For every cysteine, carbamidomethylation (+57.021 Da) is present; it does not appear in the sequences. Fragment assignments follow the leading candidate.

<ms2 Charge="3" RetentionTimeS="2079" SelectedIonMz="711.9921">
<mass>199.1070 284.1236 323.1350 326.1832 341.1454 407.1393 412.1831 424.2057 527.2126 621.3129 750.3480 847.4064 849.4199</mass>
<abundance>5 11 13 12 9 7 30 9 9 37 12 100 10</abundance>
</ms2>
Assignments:
621.3129 → y5
750.3480 → y6
847.4064 → y7
424.2057 → y7²⁺
341.1454 → b3-H2O
412.1831 → b4-H2O
284.1236 → internal-PGE
527.2126 → internal-PGEQD
Putative IDs:
* ETQAPGEQDSMLPEGFQNR | uncertain
Precursor neutral mass: 2132.954 Da

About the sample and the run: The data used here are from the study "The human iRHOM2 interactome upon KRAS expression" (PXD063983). Organism(s): Homo sapiens. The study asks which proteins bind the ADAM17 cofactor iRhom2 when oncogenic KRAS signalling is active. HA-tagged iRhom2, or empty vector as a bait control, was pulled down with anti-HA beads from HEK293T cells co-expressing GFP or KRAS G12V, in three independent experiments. Sample details: material: cells (anti-HA immunoprecipitate); genotype: HA-iRhom2 wild type; treatment: GFP control; medium: DMEM high glucose with 10% FBS; extract: anti-HA pull-down, on-bead tryptic digest. Protease used: trypsin. Spectra were recorded on Q Exactive using HCD fragmentation.